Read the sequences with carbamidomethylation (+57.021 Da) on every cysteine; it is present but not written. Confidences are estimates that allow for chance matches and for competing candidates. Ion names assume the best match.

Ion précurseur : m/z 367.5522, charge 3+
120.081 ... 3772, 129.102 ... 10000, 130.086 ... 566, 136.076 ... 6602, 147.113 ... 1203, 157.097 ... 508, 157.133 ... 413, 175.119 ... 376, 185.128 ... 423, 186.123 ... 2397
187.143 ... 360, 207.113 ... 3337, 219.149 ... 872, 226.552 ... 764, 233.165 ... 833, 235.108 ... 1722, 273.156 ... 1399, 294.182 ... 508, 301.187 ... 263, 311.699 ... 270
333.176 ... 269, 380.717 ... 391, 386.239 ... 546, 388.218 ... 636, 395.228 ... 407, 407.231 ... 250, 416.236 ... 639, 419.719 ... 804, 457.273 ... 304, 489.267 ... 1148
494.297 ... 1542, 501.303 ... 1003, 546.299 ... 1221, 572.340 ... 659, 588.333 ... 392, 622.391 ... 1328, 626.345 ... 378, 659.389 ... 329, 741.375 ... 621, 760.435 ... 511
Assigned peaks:
a2	129.102
y5	546.299
y8++	416.236
y7	760.435
b2	157.097
y7++	380.717
y1	175.119
y6	659.389
y8-H2O++	407.231
What it could be:
1) GVIATIGKGER	99%
Modified residues: none
Elemental formula: C47H85N15O15
Bonds covered: 6 of 10
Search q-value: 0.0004
Source protein: Hydro-lyase family enzyme, Fe-S type, tartrate/fumarate subfamily (Ferpe_0623, H9UB59)
Residues: 90-100
Precursor neutral mass: 1099.635 Da

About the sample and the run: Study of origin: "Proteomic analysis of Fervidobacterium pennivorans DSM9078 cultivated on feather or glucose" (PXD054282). Taxonomy: Fervidobacterium pennivorans DSM 9078. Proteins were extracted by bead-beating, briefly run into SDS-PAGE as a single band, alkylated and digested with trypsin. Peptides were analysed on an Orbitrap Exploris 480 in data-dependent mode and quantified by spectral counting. Sample conditions: strain: DSM 9078; genome: CP003260. Peptides were produced with trypsin as the protease. The spectra were recorded on Orbitrap Exploris 480.